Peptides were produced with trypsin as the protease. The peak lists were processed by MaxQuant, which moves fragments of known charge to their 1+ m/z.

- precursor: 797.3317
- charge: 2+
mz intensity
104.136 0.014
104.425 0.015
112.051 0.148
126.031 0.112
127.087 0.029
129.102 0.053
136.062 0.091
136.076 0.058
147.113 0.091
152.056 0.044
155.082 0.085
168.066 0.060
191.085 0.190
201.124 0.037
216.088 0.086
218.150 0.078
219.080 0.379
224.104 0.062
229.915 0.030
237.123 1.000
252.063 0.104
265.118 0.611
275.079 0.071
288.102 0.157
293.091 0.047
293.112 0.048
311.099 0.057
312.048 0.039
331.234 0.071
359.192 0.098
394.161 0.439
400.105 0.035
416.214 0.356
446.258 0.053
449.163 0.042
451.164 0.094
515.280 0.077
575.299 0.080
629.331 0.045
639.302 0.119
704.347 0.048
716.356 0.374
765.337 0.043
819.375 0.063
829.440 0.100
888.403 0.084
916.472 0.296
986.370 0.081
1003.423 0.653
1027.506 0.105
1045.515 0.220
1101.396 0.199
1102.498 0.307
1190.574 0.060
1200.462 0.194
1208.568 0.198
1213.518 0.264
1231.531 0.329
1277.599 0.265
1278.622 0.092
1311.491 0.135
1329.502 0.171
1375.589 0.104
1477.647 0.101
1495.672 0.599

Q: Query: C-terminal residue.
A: Lysine [K].

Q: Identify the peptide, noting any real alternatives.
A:
1. M[Oxidation]AS[Phospho]YESISNVGPDK (0.99)

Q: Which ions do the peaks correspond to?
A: 129.102 (y1-H2O), 136.076 (immonium Y), 147.113 (y1), 155.082 (b2-CH4SO), 191.085 (a2), 219.080 (b2), 288.102 (b3-H3PO4), 359.192 (y3), 416.214 (y4), 451.164 (b4-H3PO4), 515.280 (y5), 629.331 (y6), 639.302 (y12-H3PO4++), 716.356 (y7), 829.440 (y8), 916.472 (y9), 1027.506 (y10-H2O), 1045.515 (y10), 1190.574 (y11-H2O), 1208.568 (y11), 1277.599 (y12-H3PO4)

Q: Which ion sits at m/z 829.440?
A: That peak, m/z 829.440, is y8: the last 8 residues (ISNVGPDK), charge 1+.

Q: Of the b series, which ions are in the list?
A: b2.

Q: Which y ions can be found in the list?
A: y1, y3, y4, y5, y6, y7, y8, y9, y10 and y11.